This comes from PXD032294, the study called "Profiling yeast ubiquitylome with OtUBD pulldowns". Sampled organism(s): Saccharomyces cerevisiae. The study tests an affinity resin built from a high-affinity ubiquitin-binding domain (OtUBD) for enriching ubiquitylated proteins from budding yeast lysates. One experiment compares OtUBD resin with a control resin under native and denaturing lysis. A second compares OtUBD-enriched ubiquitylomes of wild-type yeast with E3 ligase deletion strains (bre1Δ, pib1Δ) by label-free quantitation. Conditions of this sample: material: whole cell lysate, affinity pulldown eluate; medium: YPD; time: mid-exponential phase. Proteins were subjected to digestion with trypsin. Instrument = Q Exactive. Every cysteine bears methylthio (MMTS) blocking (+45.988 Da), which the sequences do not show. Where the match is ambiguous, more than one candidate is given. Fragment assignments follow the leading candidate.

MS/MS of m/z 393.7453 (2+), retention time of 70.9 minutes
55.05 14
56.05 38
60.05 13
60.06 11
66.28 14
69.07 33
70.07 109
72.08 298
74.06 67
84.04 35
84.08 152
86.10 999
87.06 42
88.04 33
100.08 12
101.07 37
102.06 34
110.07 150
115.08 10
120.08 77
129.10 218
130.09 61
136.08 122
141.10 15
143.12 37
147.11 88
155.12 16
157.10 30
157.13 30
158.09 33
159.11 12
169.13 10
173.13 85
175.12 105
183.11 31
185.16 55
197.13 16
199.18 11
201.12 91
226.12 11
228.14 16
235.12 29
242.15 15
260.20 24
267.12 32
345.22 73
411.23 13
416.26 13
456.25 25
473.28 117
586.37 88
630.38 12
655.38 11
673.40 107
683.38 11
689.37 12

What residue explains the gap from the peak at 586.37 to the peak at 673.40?
Measured gap 87.03 versus residue mass 87.03: a match to serine (S).

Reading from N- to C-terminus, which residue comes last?
R, that is, arginine.

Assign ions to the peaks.
175.12 is y1 +R; 345.22 is y3 +GI; 473.28 is y4 +Q; 586.37 is y5 +I; 673.40 is y6 +S; 201.12 is b2 +LS; 158.09 is y1-NH3; 456.25 is y4-NH3; 655.38 is y6-H2O; 183.11 is b2-H2O; 173.13 is a2; 242.15 is internal IQ; 60.05 is imm S; 84.04 is imm Q-NH3; 86.10 is imm L/I; 101.07 is imm Q

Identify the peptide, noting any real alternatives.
{"LSIQGIR": "99%"}

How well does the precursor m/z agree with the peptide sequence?
We calculate m/z 393.7452, so the error is +0.1 ppm.

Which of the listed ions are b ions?
b2.

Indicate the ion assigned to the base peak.
The peak at m/z 86.10 comes from imm L/I, that is, the immonium ion of leucine or isoleucine.

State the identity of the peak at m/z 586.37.
m/z 586.37 is y5: the last 5 residues (IQGIR), charge 1+.